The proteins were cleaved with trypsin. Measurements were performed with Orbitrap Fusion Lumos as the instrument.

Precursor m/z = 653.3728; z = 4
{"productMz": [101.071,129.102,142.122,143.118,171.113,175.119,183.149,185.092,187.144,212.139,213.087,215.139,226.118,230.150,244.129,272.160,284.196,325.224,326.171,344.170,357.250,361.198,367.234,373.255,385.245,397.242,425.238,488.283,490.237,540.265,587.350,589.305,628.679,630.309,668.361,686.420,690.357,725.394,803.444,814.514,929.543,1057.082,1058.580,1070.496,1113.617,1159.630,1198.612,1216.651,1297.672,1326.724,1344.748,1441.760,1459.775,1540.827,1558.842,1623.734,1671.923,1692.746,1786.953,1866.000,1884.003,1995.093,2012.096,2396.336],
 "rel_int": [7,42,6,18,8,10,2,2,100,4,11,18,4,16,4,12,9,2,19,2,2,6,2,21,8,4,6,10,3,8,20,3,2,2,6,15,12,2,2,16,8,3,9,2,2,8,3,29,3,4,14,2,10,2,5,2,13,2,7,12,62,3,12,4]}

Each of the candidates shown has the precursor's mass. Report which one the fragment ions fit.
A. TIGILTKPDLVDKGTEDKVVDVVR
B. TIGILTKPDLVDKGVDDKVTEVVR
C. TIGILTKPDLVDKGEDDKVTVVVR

Choose A, TIGILTKPDLVDKGTEDKVVDVVR. Matched b and y ions per candidate: 24 for A, 18 for B and 18 for C.

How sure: very strong, 99%
Ions assigned: 175.119 y1; 373.255 y3; 488.283 y4; 587.350 y5; 686.420 y6; 814.514 y7; 929.543 y8; 1058.580 y9; 1159.630 y10; 1216.651 y11; 1344.748 y12; 1459.775 y13; 1558.842 y14; 1671.923 y15; 1786.953 y16; 1884.003 y17; 628.679 y17^3; 2012.096 y18; 1057.082 y19^2; 1113.617 y20^2; 2396.336 y22; 215.139 b2; 272.160 b3; 385.245 b4; 1326.724 y12-H2O; 1441.760 y13-H2O; 1540.827 y14-H2O; 1866.000 y17-H2O; 367.234 b4-H2O; 187.144 a2; 357.250 a4; 143.118 internal-IG-CO; 171.113 internal-IG; 185.092 internal-PD-CO; 212.139 internal-TK-H2O; 213.087 internal-PD; 230.150 internal-TK; 244.129 internal-DK; 284.196 internal-IGI; 326.171 internal-PDL; 425.238 internal-PDLV; 540.265 internal-PDLVD; 668.361 internal-PDLVDK